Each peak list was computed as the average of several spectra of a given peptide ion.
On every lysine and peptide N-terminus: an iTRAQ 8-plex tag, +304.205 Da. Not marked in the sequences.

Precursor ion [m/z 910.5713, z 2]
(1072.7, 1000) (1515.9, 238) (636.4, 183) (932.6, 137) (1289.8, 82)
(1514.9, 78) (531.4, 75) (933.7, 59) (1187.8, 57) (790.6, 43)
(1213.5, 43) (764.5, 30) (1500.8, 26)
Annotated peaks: 932.6 [y6], 1289.8 [y9 +EEV], 531.4 [b2 +IL], 1072.7 [b7], 636.4 [y9-H2O++], 933.7 [y6 iso1]
Matches:
1. ILEEVAIIPSK, 0.90
Modified residues: only the fixed ones | Formula: C70[13C]14H146N18[15N]2O23 | Intensity explained: 75% | Backbone bonds with an ion: 3 of 10 | Residues the ladder does not order: I1-L2, E3-V5, A6-I7, I8-K11

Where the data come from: Species sampled: Arabidopsis thaliana. The technique used to fragment the peptides was CID. MS2 resolution: low (0.5 m/z tolerance).